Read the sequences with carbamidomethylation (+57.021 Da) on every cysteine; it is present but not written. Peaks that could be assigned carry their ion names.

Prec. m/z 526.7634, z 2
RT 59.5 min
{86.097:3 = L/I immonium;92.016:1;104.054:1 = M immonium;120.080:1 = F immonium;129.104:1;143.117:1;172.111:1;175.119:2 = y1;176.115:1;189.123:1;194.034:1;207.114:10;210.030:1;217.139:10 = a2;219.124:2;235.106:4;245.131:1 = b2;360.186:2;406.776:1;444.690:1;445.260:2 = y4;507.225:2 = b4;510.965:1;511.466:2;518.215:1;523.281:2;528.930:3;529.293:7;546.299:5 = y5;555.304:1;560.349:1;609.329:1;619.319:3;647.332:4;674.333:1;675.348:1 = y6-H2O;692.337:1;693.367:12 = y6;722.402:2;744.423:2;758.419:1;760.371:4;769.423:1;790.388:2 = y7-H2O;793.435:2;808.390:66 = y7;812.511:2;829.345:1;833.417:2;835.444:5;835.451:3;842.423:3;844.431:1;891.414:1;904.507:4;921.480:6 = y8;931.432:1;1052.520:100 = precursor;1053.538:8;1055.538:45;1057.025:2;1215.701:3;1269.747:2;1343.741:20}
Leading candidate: MLDFTQAAR
Probability correct: 0.99
Modifications: none
Intensity explained: 55%
Observed mass: 1051.512 Da
Order taken from the database: Q6-A8

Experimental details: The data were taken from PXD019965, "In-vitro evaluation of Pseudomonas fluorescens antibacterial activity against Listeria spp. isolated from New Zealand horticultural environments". The sample was prepared from Pseudomonas fluorescens. Sample conditions: material: cells; medium: BHI broth; time: 24 h growth; extract: whole-cell lysate, tryptic digest. Cleavage enzyme: trypsin. Acquired on TripleTOF 6600.